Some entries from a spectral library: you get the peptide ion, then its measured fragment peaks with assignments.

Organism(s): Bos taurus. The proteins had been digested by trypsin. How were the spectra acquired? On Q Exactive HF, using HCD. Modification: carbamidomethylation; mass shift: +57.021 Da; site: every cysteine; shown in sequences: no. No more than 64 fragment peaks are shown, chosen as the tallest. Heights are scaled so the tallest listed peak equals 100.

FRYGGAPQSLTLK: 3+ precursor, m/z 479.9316
[141.102,13], [143.118,100], [147.113,67] y1, [155.081,9], [157.133,24]
[169.097,15], [169.134,8], [173.129,14], [175.119,36], [177.102,66]
[185.128,24], [185.165,34], [187.144,16], [197.128,11], [198.124,12]
[199.180,13], [201.123,16], [205.097,32], [213.159,13], [215.139,18]
[216.025,81], [216.051,14], [218.150,16], [226.118,19] int(GAP), [233.129,14]
[240.135,9], [244.167,11], [249.122,16], [253.093,21], [260.196,23] y2
[262.118,8], [272.170,13], [276.136,16], [287.146,9], [288.202,9]
[293.474,8], [299.138,15], [304.105,25], [312.667,13], [361.244,11] y3
[381.211,17], [385.223,11] y7-NH3²⁺, [393.737,15] y7²⁺, [422.160,8], [502.332,13]
[512.254,15], [561.361,33] y5, [581.283,27] b5, [586.333,11], [624.323,62] a6
[652.320,73] b6, [672.390,12] y6-NH3, [687.416,8], [689.422,12] y6, [698.372,20]
[699.401,12], [745.390,20], [786.466,27] y7, [793.403,23], [795.426,9]
[887.430,15], [949.490,25], [1015.543,9], [1047.461,9]
Confidence: confident

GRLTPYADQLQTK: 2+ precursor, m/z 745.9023
[140.039,17], [147.113,46] y1, [169.097,17], [173.813,15], [175.119,32]
[183.243,16], [197.103,18] b2-NH3, [209.794,17], [248.160,81] y2, [287.620,18]
[302.354,19], [304.108,100], [336.201,30], [341.184,21], [358.210,19] y3-H2O
[359.193,25] y3-NH3, [376.219,25] y3, [382.206,20], [428.262,40] b4, [489.304,26] y4
[501.748,20] b9²⁺, [617.362,24] y5, [692.690,31], [759.416,19] b7, [874.439,77] b8
[947.465,66], [1002.489,46] b9, [1003.505,27], [1063.527,25], [1087.583,20] a10
[1115.574,49] b10, [1243.643,35] b11, [1244.664,23]
Confidence: confident

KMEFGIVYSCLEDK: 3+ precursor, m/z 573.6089
[143.117,12], [144.261,7], [145.096,8], [147.113,21] y1, [157.134,15]
[159.091,18], [162.300,8], [169.135,9], [173.127,10], [175.119,29]
[183.149,9], [187.144,15], [190.449,7], [191.118,34], [197.128,10]
[199.180,24], [201.124,9], [214.154,7], [215.140,10], [216.532,73]
[216.558,18], [219.112,21], [221.103,17], [227.173,10], [242.149,73]
[262.141,12] y2, [284.198,10], [299.435,8], [304.122,33], [309.311,8]
[318.181,14], [328.486,8], [332.760,9], [359.205,13], [447.229,12]
[460.287,13], [504.273,9] y4, [591.331,21], [593.280,9] b5, [632.544,8]
[664.297,14] y5, [682.334,11], [692.378,42], [706.357,38] b6, [707.347,9]
[751.332,21] y6, [793.421,100], [852.422,15], [854.444,15], [906.512,59]
[914.390,36] y7
Confidence: confident

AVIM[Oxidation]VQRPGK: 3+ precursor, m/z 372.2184
[143.045,12], [143.118,100] a2, [147.113,16] y1, [155.117,8], [157.133,23]
[158.093,5], [159.092,7], [169.077,5], [169.133,11], [171.088,6]
[171.113,19] b2, [173.129,9], [175.119,29], [180.102,51], [183.113,10]
[185.091,8], [185.128,15], [185.166,12], [187.144,10], [197.128,22]
[199.180,9], [201.122,10], [204.135,13] y2, [211.108,5], [212.103,6]
[215.139,7], [219.116,11], [261.127,19], [274.117,10], [285.009,14]
[286.010,23], [288.201,5], [300.123,7], [301.187,13] y3, [304.118,48]
[356.071,36], [384.231,10] y7-CH4SO²⁺, [385.221,9], [402.247,24], [416.232,6] y7²⁺
[416.296,8], [430.231,18], [440.768,6], [457.287,7] y4, [472.772,7] y8²⁺
[484.213,6], [487.332,12], [489.248,23], [515.332,7], [516.351,7]
[556.321,7], [558.366,12], [560.289,20], [585.347,23] y5, [599.242,26]
[631.326,24], [684.416,47] y6, [692.292,11], [694.398,7], [767.446,13]
[831.451,12] y7, [914.518,6]
Confidence: confident

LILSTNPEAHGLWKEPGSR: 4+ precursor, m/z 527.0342
[143.118,71], [147.113,15], [155.117,7], [159.091,6] Imm-W, [171.077,6]
[171.113,33], [173.128,14], [175.118,8] y1, [183.113,6], [199.180,100] a2
[201.124,17], [207.112,5], [215.139,5], [216.098,5], [219.149,4]
[227.175,36] b2, [239.113,5], [249.159,16], [251.151,8], [258.146,8]
[275.171,6], [277.155,7], [284.162,5], [294.180,14], [298.140,5] int(PEA)
[303.132,5] int(STN), [304.104,12], [352.198,5], [372.226,6], [389.145,5]
[407.269,6], [412.230,8], [416.225,40] y4, [460.185,4], [478.191,5]
[478.306,5], [480.260,4], [499.341,4], [525.315,10], [529.252,4]
[545.268,12] y5, [566.329,6], [592.341,5], [593.335,9], [599.350,4]
[618.335,5], [631.314,5], [640.346,14], [673.358,6] y6, [706.425,6]
[732.373,26] y13²⁺, [755.408,24], [771.378,9], [778.384,21], [840.420,8]
[859.427,6], [866.441,8], [872.424,9], [883.434,7] y16²⁺, [884.451,70]
[983.522,4], [985.507,5], [1029.534,8], [1099.608,4]
Confidence: confident